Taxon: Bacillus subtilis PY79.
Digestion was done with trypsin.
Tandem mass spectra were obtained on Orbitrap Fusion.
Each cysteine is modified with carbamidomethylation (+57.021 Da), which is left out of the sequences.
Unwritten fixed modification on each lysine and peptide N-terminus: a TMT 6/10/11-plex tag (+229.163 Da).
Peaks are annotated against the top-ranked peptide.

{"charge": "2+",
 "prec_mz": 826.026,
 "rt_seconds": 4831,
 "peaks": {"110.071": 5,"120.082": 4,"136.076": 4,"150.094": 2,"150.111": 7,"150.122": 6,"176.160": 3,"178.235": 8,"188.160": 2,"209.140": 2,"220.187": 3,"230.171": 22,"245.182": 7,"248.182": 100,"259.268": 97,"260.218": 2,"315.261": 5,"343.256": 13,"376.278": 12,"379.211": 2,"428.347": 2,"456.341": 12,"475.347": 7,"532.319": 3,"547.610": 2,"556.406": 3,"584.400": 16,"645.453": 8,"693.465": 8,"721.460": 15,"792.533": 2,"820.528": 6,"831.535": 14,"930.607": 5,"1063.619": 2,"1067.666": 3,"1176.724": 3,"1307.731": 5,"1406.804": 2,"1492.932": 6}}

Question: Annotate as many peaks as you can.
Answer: y1+ +K at 376.278, y2+ +V at 475.347, y4+ +GI at 645.453, y5+ +W at 831.535, y6+ +V at 930.607, y7+ +H at 1067.666, b1+ +L at 343.256, b2+ +L at 456.341, b3+ +Q at 584.400, b4+ +H at 721.460, b5+ +V at 820.528, b7++ +WG at 532.319, b8+ +I at 1176.724, a1+ at 315.261, a2+ at 428.347, a3+ at 556.406, a4+ at 693.465, a5+ at 792.533, internal LQH at 379.211, immonium H at 110.071, tag ion at 230.171

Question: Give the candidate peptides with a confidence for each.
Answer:
1) LLQHVWGIVK (99%)